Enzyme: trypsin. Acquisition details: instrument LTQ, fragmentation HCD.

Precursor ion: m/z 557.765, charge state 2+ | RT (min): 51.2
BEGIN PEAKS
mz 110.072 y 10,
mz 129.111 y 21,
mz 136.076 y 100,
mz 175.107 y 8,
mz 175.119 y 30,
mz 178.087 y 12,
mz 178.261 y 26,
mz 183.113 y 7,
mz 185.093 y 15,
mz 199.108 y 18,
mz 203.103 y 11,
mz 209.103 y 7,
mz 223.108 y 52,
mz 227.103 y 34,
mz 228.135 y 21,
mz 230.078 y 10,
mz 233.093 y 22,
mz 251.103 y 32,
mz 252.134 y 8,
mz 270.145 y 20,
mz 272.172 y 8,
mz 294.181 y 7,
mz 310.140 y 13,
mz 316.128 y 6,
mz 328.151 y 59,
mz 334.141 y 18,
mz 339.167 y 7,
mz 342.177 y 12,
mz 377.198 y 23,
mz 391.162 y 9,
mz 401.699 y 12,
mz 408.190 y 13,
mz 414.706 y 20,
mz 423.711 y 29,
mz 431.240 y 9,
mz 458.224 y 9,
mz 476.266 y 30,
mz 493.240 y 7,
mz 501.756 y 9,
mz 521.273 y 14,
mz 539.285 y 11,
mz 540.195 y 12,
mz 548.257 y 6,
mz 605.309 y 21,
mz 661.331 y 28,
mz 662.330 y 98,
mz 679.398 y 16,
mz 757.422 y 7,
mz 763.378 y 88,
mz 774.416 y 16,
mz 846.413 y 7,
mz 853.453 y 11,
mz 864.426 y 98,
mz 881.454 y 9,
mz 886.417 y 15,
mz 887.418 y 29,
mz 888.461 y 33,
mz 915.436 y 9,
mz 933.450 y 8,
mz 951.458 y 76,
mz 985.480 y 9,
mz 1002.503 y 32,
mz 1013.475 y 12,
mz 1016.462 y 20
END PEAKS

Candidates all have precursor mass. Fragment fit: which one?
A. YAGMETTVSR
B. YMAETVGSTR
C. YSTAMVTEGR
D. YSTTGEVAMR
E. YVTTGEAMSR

Choice D, YSTTGEVAMR.

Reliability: firm
Labelled peaks: 136.076 = Y immonium; 662.330 = y6+; 864.426 = y8+; 763.378 = y7+; 951.458 = y9+; 223.108 = a2+; 251.103 = b2+; 175.119 = y1+; 476.266 = y4+; 423.711 = y8-H2O++; 377.198 = y3+; 233.093 = b2-H2O+; 605.309 = y5+; 334.141 = b3-H2O+; 185.093 = int TT-H2O; 203.103 = int TT; 175.107 = int TT-CO; 933.450 = y9-H2O+; 846.413 = y8-H2O+
Further peaks fit a co-eluting peptide: INNLTEHFK, 2+, precursor 558.30. Ions: 228.135 = b2+; 294.181 = y2+; 342.177 = b3+; 431.240 = y3+; 661.331 = y5+; 774.416 = y6+; 888.461 = y7+; 1002.503 = y8+